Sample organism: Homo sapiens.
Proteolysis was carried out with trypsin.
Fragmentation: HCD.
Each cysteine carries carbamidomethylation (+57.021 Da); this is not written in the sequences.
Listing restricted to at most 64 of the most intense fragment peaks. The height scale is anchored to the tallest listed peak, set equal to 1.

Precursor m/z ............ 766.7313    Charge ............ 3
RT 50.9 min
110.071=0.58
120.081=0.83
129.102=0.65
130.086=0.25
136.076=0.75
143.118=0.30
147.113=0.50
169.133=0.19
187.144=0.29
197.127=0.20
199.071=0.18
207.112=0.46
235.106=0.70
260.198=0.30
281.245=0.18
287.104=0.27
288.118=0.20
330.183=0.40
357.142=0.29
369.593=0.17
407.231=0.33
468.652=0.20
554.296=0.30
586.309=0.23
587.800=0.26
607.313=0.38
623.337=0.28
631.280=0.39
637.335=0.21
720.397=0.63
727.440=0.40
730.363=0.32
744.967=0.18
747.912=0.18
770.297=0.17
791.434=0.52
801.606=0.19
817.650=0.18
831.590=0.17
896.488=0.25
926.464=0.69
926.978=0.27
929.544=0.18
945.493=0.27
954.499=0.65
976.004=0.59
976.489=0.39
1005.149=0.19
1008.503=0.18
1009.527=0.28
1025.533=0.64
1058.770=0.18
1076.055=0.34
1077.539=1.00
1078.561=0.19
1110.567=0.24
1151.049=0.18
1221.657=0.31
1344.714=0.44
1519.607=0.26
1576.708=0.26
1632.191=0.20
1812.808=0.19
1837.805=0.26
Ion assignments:
| m/z | ion |
|---|---|
| 120.081 | F immonium |
| 129.102 | y1-H2O |
| 130.086 | y1-NH3 |
| 136.076 | Y immonium |
| 147.113 | y1 |
| 169.133 | internal PV-CO |
| 197.127 | internal PV |
| 207.112 | a2 |
| 235.106 | b2 |
| 260.198 | y2 |
| 330.183 | b3-H2O |
| 407.231 | y3 |
| 554.296 | y10-NH3(2+) |
| 587.800 | b11(2+) |
| 607.313 | y5 |
| 637.335 | b12(2+) |
| 720.397 | y6 |
| 727.440 | y7-CH4SO |
| 791.434 | y7 |
| 926.464 | y17(2+) |
| 945.493 | b9-NH3 |
| 954.499 | y8 |
| 976.004 | y18(2+) |
| 1008.503 | y9-NH3 |
| 1025.533 | y9 |
| 1076.055 | y20(2+) |
| 1077.539 | b10 |
| 1221.657 | y11 |
| 1344.714 | b13 |
Match: FSIVGTRSNDPVAYALAEM[+15.9949]LK
Confidence: 99%
Modified residues: oxidation on M19
Calculated monoisotopic mass: 2297.1726 Da
Error: -0.2 ppm
Protein match: Tropomodulin-1 (TMOD1, P28289)
Location: 229-249
Taxon: Homo sapiens
Neutral mass: 2297.172 Da